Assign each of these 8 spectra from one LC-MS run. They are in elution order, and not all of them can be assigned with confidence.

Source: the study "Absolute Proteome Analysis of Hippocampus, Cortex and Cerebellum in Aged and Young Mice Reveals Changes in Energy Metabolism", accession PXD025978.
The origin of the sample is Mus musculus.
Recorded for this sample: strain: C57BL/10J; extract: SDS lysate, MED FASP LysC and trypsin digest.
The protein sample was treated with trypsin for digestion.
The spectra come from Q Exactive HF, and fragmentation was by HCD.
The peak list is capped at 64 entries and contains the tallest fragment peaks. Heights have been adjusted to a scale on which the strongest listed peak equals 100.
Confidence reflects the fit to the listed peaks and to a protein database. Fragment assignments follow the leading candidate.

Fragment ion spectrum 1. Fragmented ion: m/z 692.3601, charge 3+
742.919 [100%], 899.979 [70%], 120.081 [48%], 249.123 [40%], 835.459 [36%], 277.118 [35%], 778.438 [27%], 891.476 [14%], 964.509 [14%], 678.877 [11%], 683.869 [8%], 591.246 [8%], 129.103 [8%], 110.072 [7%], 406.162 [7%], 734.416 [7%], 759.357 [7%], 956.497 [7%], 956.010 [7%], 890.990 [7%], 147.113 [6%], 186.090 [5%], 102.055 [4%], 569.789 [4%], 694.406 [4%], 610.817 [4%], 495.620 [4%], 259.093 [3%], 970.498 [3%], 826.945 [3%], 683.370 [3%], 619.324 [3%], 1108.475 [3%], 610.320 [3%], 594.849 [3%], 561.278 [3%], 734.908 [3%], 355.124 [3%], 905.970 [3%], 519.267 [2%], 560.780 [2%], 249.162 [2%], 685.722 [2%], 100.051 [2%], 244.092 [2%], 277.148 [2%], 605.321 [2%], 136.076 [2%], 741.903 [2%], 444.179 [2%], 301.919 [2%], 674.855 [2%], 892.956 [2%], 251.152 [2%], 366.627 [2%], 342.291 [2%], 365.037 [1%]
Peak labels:
- 147.113: y1
- 594.849: y11 2+
- 742.919: y14 2+
- 778.438: y15 2+
- 835.459: y16 2+
- 899.979: y17 2+
- 964.509: y18 2+
- 277.118: b2
- 406.162: b3
- 591.246: b5
- 129.103: y1-H2O
- 734.416: y14-NH3 2+
- 826.945: y16-NH3 2+
- 891.476: y17-NH3 2+
- 249.123: a2
- 186.090: NA internal
- 244.092: EN internal
- 259.093: EE internal
- 102.055: E immonium
- 120.081: F immonium
Peptide: FEENAPAQSTGVRRQGSIK, 0.90

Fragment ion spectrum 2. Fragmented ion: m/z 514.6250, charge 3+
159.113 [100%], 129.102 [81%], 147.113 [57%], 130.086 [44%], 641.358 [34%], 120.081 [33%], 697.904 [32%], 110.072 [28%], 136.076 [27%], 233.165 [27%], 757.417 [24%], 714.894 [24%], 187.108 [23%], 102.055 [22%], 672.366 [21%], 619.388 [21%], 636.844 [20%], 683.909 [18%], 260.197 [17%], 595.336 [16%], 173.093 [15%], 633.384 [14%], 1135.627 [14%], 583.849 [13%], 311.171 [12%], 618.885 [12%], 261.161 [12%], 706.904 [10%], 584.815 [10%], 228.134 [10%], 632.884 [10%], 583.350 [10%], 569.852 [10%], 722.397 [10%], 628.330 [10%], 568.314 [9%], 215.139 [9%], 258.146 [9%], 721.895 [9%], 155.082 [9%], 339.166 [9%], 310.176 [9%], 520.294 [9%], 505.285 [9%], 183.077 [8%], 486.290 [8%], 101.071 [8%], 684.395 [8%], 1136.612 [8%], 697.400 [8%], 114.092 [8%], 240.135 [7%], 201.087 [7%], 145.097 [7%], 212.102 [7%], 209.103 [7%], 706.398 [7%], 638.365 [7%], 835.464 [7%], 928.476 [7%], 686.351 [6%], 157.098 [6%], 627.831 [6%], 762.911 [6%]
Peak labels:
- 147.113: y1
- 310.176: y2
- 520.294: y8 2+
- 584.815: y9 2+
- 641.358: y10 2+
- 714.894: y11 2+
- 261.161: b2
- 129.102: y1-H2O
- 130.086: y1-NH3
- 233.165: a2
- 102.055: E immonium
- 110.072: H immonium
- 120.081: F immonium
- 136.076: Y immonium
Peptide: IFLESHVRHLYK, 0.99

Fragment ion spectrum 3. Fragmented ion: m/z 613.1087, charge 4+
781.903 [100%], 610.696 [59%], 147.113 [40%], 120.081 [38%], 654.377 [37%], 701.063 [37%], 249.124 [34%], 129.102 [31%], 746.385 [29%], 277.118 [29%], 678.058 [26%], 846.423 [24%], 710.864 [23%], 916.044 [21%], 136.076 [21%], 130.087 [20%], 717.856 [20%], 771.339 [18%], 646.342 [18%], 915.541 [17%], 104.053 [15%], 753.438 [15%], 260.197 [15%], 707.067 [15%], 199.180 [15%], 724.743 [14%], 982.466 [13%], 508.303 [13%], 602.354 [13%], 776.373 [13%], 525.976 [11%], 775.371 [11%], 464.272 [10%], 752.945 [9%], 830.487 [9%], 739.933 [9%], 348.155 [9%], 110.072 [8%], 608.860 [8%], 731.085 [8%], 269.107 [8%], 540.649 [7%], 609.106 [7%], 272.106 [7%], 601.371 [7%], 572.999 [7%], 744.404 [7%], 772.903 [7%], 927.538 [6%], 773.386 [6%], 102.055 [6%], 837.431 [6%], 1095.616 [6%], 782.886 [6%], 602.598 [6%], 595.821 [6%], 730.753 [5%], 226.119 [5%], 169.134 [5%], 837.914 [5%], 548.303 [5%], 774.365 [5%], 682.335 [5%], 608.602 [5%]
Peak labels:
- 147.113: y1
- 260.197: y2
- 830.487: y8
- 927.538: y9
- 464.272: y9 2+
- 508.303: b14 3+
- 540.649: b15 3+
- 572.999: b16 3+
- 915.541: b17 2+
- 610.696: b17 3+
- 654.377: b18 3+
- 678.058: b19 3+
- 707.067: b20 3+
- 1095.616: b21 2+
- 730.753: b21 3+
- 129.102: y1-H2O
- 130.087: y1-NH3
- 752.945: b14-H2O 2+
- 753.438: b14-NH3 2+
- 608.602: precursor-H2O 4+
- 608.860: precursor-NH3 4+
- 102.055: E immonium
- 104.053: M immonium
- 609.106: precursor-NH3 4+ isotope
- 731.085: b21 3+ isotope
- 916.044: b17 2+ isotope
Peptide: LRRAVSEVVRPASTPPIMASAIK, 0.90

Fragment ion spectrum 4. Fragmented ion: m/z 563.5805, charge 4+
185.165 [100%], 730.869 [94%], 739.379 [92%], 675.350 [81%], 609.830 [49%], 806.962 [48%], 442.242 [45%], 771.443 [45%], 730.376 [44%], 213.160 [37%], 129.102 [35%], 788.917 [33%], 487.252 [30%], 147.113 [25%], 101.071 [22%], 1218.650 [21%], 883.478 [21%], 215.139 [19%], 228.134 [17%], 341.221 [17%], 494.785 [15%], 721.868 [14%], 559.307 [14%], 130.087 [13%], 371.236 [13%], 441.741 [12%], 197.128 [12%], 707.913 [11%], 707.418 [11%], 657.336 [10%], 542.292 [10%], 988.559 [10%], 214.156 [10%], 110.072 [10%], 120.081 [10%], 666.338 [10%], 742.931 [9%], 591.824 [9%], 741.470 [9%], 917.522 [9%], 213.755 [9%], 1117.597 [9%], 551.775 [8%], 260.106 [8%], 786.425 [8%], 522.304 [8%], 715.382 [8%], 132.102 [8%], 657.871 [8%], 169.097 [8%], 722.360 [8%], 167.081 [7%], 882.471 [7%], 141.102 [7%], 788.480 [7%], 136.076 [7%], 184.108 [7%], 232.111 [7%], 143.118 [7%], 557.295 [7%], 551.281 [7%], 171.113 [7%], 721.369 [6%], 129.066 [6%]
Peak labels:
- 147.113: y1
- 741.470: y6
- 371.236: y6 2+
- 657.871: y12 2+
- 707.418: y13 2+
- 742.931: y14 2+
- 771.443: y15 2+
- 806.962: y16 2+
- 341.221: b3
- 129.102: y1-H2O
- 130.087: y1-NH3
- 522.304: b6-H2O
- 101.071: a1
- 214.156: a2
Peptide: QLVAGAVAGAVSRTGTAPLDRLK, 0.90
Probable second peptide in the scan: IVQMTEAEVRGLCIK (3+, m/z 563.97): b2 213.160, y7 788.480, y8 917.522, y9 988.559, y11 1218.650

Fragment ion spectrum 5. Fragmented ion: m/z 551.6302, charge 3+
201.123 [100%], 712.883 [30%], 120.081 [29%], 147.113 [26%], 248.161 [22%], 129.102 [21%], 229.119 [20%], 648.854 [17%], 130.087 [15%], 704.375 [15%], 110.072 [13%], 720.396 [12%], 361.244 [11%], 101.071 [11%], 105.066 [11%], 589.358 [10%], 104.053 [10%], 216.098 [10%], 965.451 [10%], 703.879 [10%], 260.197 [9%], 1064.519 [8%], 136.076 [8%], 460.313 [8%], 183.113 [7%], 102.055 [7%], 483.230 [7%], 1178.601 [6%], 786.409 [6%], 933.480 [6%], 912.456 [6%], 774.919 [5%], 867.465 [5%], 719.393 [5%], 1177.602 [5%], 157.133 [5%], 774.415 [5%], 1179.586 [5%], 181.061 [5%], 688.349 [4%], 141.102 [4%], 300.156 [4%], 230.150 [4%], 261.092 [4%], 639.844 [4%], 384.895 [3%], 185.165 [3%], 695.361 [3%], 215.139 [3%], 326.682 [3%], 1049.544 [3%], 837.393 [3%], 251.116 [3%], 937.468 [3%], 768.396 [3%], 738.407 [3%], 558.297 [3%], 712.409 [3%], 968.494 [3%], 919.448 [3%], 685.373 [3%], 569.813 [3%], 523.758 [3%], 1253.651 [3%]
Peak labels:
- 147.113: y1
- 248.161: y2
- 361.244: y3
- 460.313: y4
- 589.358: y5
- 720.396: y6
- 867.465: y7
- 648.854: y11 2+
- 712.883: y12 2+
- 229.119: b2
- 786.409: b7
- 933.480: b8
- 1064.519: b9
- 129.102: y1-H2O
- 130.087: y1-NH3
- 230.150: y2-H2O
- 639.844: y11-H2O 2+
- 703.879: y12-H2O 2+
- 704.375: y12-NH3 2+
- 768.396: b7-H2O
- 523.758: b9-H2O 2+
- 201.123: a2
- 215.139: LT internal
- 261.092: ME internal
- 101.071: Q immonium
- 102.055: E immonium
- 104.053: M immonium
- 120.081: F immonium
Peptide: DLQTRATFMEVLTK, 0.99

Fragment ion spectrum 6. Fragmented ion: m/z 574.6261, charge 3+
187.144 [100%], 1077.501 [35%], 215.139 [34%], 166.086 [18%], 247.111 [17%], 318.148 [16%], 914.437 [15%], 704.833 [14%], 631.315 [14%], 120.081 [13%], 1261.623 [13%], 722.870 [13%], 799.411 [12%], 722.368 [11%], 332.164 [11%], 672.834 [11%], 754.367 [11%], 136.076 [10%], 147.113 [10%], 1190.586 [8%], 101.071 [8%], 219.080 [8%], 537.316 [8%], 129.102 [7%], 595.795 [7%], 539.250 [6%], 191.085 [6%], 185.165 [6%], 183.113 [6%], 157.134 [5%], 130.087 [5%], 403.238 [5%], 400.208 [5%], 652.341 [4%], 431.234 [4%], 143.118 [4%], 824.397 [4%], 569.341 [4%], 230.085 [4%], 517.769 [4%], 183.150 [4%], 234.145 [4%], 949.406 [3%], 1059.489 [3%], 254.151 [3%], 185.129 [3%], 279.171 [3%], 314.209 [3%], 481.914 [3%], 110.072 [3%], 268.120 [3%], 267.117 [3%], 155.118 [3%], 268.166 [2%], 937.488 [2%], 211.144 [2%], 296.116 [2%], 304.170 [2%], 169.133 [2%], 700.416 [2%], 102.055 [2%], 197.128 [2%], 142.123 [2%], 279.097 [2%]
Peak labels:
- 147.113: y1
- 234.145: y2
- 537.316: y4
- 652.341: y5
- 799.411: y6
- 400.208: y6 2+
- 914.437: y7
- 1077.501: y8
- 539.250: y8 2+
- 1190.586: y9
- 595.795: y9 2+
- 1261.623: y10
- 631.315: y10 2+
- 704.833: y11 2+
- 754.367: y12 2+
- 215.139: b2
- 314.209: b3
- 129.102: y1-H2O
- 130.087: y1-NH3
- 1059.489: y8-H2O
- 672.834: y11-CH4SO 2+
- 722.368: y12-CH4SO 2+
- 197.128: b2-H2O
- 187.144: a2
- 157.134: AI-CO internal
- 185.129: AI internal
- 191.085: M[Oxidation]A-CO internal
- 219.080: M[Oxidation]A internal
- 247.111: VM[Oxidation] internal
- 279.097: YD internal
- 318.148: VM[Oxidation]A internal
- 332.164: M[Oxidation]AI internal
- 431.234: LVM[Oxidation]A internal
- 120.081: F immonium
- 136.076: Y immonium
- 722.870: y12-CH4SO 2+ isotope
Peptide: TLVM[Oxidation]AIYDFDRFSK, 0.99

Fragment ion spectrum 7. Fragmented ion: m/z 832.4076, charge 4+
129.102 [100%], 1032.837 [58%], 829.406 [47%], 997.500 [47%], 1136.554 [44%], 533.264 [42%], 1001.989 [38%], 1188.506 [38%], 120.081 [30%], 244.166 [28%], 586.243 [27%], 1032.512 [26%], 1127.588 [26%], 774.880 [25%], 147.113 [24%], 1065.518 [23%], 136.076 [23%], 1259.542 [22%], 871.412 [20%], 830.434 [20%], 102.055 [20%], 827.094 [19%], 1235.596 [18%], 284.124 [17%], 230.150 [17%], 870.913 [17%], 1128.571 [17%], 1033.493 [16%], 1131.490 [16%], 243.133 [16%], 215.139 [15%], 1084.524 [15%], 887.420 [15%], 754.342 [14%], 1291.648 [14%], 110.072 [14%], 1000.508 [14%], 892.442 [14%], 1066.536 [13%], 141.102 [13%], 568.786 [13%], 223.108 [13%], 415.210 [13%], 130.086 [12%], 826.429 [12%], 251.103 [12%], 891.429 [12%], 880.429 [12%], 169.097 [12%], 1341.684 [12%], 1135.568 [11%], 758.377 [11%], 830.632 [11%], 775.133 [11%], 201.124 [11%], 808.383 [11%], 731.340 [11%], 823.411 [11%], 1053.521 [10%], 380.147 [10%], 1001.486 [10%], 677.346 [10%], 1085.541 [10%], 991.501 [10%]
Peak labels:
- 147.113: y1
- 244.166: y2
- 533.264: y5
- 829.406: y9
- 415.210: y9 2+
- 997.500: y11
- 1084.524: y12
- 731.340: b13 2+
- 129.102: y1-H2O
- 130.086: y1-NH3
- 1066.536: y12-H2O
- 870.913: b16-H2O 2+
- 871.412: b16-NH3 2+
- 102.055: E immonium
- 110.072: H immonium
- 120.081: F immonium
- 136.076: Y immonium
Peptide: FGAYMQVHIQNDGPVTIELESPAPGAASSDPK, 0.60

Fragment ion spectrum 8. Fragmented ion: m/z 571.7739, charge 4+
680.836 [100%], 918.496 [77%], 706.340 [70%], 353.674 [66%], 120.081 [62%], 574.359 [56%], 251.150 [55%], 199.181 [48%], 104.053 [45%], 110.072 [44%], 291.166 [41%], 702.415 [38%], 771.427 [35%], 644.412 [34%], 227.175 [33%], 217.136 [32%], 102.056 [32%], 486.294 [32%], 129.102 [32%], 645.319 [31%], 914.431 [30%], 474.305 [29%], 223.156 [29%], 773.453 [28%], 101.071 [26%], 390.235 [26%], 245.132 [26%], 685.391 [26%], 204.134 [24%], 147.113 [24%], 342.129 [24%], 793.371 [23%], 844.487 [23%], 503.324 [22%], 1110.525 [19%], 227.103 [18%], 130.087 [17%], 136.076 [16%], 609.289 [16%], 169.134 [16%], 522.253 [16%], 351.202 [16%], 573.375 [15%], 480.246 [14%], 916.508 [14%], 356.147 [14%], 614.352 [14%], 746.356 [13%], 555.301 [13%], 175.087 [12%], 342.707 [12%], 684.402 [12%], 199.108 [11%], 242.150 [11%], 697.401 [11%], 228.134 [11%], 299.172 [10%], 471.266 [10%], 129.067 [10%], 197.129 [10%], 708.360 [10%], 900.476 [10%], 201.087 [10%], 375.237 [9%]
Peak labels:
- 147.113: y1
- 204.134: y2
- 351.202: y3
- 480.246: y4
- 609.289: y5
- 706.340: y6
- 353.674: y6 2+
- 793.371: y7
- 251.150: b2
- 522.253: b9 2+
- 645.319: b11 2+
- 680.836: b12 2+
- 746.356: b13 2+
- 129.102: y1-H2O
- 130.087: y1-NH3
- 223.156: a2
- 356.147: PEE internal
- 102.056: E immonium
- 104.053: M immonium
- 110.072: H immonium
- 120.081: F immonium
Peptide: HLSAEDFSRVFAMSPEEFGK, 0.99